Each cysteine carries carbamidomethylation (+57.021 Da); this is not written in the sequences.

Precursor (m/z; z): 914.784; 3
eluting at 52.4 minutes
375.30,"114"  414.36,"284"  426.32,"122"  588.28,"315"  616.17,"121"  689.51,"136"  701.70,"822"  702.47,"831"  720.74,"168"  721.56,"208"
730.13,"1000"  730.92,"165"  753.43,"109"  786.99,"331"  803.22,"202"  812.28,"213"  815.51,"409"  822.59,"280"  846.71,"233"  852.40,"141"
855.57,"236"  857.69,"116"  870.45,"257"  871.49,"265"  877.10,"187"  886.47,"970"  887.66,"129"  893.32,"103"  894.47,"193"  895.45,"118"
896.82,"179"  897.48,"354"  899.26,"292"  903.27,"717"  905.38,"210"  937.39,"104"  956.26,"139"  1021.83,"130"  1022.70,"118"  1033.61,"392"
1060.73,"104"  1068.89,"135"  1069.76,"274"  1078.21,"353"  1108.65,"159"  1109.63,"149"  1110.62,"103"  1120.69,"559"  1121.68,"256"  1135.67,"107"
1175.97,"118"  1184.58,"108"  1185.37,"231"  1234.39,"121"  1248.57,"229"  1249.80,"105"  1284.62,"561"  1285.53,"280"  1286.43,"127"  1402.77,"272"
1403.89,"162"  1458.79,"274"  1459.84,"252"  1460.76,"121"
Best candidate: SIMDHANTPTSEPLQSFANINVVEK
Chance of being right: 0.99
Monoisotopic mass: 2741.3330 Da
Share of listed intensity explained: 43%
Bonds covered: 11 of 24
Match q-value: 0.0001
Protein's organism: Trypanosoma brucei
Observed mass: 2741.330 Da
Order not shown by the fragments: S1-T8, P9-E12, P13-L14, N21-V22, E24-K25
Ion assignments:
730.13  y13 2+
886.47  y8
1284.62  b12
1120.69  y10
815.51  y7
1033.61  y9
1078.21  b20 2+
588.28  y5
1285.53  b12 iso1
1458.79  y13
870.45  b8
1121.68  y10 iso1
1459.84  y13 iso1
855.57  b16 2+
1248.57  y11
852.40  b8-H2O
1021.83  b19 2+
887.66  y8 iso1
1234.39  b23 2+
375.30  y3
1184.58  b22 2+

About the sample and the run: In terms of species, the sample is from Trypanosoma brucei brucei TREU927. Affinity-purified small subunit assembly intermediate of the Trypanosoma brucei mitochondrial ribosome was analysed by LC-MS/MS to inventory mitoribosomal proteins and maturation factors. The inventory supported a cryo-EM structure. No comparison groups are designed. Sample conditions: strain: TREU927; material: affinity-purified mitoribosomal small subunit assembly intermediate. Enzymatic digestion was performed using trypsin. The measurements were made on LTQ Orbitrap Elite. MS2 resolution: low (0.5 m/z tolerance).